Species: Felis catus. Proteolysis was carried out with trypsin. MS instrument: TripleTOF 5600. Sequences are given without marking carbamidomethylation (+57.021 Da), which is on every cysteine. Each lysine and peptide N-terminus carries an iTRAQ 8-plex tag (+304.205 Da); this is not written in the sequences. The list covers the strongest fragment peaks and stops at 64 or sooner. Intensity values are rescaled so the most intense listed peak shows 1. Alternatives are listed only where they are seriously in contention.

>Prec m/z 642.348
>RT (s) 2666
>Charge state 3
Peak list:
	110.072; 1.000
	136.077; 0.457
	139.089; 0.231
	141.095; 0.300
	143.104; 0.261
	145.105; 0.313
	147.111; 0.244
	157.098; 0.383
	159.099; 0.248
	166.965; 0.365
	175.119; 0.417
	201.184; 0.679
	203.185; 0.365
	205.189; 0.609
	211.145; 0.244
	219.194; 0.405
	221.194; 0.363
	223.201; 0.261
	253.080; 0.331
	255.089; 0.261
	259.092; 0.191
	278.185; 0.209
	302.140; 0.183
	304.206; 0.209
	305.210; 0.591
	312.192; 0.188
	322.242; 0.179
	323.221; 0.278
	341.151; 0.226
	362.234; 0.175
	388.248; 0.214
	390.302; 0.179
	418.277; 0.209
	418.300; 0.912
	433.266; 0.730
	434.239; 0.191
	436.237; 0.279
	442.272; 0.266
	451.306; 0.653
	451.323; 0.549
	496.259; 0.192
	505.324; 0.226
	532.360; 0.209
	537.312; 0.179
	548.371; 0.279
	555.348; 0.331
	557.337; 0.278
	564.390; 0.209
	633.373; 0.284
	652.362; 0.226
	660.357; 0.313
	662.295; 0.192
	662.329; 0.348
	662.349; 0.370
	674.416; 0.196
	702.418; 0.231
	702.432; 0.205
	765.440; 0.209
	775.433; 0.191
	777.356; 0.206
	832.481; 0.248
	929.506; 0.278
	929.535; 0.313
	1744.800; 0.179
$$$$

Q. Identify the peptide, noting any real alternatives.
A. LHFFM(+15.99)PGFAPLTAR [confident, 99%]

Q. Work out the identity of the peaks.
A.
110.07: immonium H
175.12: y1
278.19: b2++
305.21: whole tag
312.19: internal PLT
390.30: a1
418.30: b1
442.27: y4-H2O
555.35: b2
557.34: y5
674.42: a3
702.42: b3
775.43: y7
832.48: y8
929.51: y9

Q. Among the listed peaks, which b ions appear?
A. b1, b2 and b3.